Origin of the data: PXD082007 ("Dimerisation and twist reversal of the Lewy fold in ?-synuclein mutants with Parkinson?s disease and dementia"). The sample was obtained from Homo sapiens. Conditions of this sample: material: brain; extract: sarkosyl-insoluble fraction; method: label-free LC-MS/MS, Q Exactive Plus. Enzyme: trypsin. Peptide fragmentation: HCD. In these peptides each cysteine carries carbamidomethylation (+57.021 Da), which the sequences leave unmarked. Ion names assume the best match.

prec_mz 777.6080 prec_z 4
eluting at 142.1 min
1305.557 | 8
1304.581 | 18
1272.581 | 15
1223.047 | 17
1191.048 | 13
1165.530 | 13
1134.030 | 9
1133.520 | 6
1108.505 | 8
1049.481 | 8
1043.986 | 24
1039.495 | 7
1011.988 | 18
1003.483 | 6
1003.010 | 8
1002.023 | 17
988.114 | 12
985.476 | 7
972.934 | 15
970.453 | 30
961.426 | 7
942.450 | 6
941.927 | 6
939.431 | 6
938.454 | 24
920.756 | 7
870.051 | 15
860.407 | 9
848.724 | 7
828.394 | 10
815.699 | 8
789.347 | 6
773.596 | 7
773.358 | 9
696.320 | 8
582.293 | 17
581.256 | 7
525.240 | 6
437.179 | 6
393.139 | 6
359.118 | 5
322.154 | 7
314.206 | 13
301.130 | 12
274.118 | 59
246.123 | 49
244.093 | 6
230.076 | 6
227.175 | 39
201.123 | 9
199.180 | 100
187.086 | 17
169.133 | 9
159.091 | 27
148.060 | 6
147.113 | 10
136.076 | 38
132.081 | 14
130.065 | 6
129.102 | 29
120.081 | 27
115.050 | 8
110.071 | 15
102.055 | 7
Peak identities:
- y1 +E, 148.060
- y5, 581.256
- y7 +AH, 789.347
- y9 +LM[Oxidation], 1049.481
- y9 2+, 525.240
- y15 2+, 860.407
- y16 2+ +Y, 941.927
- y17 2+ +G, 970.453
- y18 2+ +F, 1043.986
- y18 3+, 696.320
- y19 2+ +E, 1108.505
- y20 2+ +N, 1165.530
- y21 2+ +D, 1223.047
- y21 3+, 815.699
- y22 2+ +Y, 1304.581
- y22 3+, 870.051
- b2 +LI, 227.175
- b3 +S, 314.206
- y9-CH4SO, 985.476
- y17-CH4SO 2+, 938.454
- y18-CH4SO 2+, 1011.988
- y21-CH4SO 2+, 1191.048
- y22-CH4SO 2+, 1272.581
- a2, 199.180
- prec-NH3 4+, 773.358
- int. IS, 201.123
- int. DN, 230.076
- int. NE, 244.093
- int. SW-CO, 246.123
- int. SW, 274.118
- int. DNE, 359.118
- int. YDN, 393.139
- int. SWY, 437.179
- imm. E, 102.055
- imm. H, 110.071
- imm. F, 120.081
- imm. Y, 136.076
- imm. W, 159.091
ID: LISWYDNEFGYSNRVVDLM[Oxidation]AHM[Oxidation]ASKE
Confidence: firm, 99%
Mods: oxidation on M19 and oxidation on M22
Elemental formula: C137H203N35O44S2
Calculated monoisotopic mass: 3106.4165 Da
Mass error: -4.4 ppm
Matched intensity: 72%
Bond coverage: 14 of 25
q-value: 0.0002
Species: Homo sapiens
Precursor neutral mass: 3106.403 Da